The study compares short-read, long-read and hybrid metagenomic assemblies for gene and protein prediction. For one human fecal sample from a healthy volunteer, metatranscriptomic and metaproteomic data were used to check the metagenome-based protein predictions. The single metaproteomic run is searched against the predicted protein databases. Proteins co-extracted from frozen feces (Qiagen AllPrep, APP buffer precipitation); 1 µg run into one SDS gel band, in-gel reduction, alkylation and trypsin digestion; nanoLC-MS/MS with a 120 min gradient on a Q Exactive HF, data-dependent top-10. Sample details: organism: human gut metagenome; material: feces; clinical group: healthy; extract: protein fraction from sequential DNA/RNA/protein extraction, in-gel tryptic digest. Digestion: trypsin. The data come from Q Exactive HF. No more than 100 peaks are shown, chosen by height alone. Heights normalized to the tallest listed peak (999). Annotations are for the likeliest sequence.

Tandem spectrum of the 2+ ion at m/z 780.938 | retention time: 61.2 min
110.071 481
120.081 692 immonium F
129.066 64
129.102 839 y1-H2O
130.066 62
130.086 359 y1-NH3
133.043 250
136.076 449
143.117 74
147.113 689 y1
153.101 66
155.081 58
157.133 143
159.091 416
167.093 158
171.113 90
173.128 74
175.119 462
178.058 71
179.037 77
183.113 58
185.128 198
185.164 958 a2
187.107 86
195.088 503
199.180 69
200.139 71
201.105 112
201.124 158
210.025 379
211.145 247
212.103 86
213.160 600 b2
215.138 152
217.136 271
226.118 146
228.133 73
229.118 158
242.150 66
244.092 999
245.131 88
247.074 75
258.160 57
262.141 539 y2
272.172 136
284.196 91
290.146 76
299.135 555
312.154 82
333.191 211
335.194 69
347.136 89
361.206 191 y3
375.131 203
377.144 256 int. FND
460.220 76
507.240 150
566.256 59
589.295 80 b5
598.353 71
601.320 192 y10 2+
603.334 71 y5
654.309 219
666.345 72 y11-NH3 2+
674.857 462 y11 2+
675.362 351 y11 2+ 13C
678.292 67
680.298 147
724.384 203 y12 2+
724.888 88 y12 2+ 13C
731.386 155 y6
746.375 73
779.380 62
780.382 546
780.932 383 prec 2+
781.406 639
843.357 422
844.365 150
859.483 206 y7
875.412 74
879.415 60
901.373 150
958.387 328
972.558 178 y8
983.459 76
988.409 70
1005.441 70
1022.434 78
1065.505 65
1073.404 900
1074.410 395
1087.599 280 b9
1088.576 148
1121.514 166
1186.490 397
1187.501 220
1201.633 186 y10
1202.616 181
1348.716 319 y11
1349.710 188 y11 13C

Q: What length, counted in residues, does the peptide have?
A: It contains 13 residues.

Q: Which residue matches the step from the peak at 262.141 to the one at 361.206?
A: For a gap of 99.065, the match is valine (V), with residue mass 99.068.

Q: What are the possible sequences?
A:
1. IVFNDIKQELVDK [very high, 99%]

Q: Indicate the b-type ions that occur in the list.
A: b2, b5 and b9.